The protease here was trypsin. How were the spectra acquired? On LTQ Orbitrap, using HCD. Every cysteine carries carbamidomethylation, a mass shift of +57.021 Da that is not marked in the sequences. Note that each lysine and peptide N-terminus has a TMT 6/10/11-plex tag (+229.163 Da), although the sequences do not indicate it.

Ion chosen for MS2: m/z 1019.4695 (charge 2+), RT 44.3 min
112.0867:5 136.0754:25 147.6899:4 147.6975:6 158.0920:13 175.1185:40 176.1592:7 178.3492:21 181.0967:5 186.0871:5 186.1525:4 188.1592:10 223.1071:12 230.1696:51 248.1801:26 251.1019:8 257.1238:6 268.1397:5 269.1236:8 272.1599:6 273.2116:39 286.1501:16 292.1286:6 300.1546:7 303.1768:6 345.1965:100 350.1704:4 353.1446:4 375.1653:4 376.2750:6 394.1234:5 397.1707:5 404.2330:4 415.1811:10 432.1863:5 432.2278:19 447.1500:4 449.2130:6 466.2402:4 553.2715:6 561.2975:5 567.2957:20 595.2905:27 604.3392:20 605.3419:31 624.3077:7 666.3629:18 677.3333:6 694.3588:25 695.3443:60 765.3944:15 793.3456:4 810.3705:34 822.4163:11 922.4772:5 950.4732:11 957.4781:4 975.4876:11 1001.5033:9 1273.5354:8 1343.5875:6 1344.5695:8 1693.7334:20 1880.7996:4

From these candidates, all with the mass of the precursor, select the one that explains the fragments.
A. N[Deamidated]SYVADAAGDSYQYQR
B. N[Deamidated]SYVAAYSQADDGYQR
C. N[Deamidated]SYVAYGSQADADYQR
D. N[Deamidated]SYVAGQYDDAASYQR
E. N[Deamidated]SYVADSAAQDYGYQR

Chosen: D (N[Deamidated]SYVAGQYDDAASYQR).

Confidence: very strong
Interpreted peaks: y1 (175.1185); y2 (303.1768); y3 (466.2402); y4 (553.2715); y5 (624.3077); y6 (695.3443); y7 (810.3705); y11 (1273.5354); y12 (1344.5695); y15 (1693.7334); b1 (345.1965); b2 (432.2278); b3 (595.2905); b4 (694.3588); b5 (765.3944); b6 (822.4163); b7 (950.4732); b10 (1343.5875); y1-NH3 (158.0920); y2-NH3 (286.1501); y3-NH3 (449.2130); y7-NH3 (793.3456); b4-NH3 (677.3333); a2 (404.2330); a3 (567.2957); a4 (666.3629); a7 (922.4772); int GQ (186.0871); int SY-CO (223.1071); int SY (251.1019); int AGQ (257.1238); int QY (292.1286); int SYV (350.1704); int YDD (394.1234); R-NH3 immonium (112.0867); Y immonium (136.0754); tag ion (230.1696)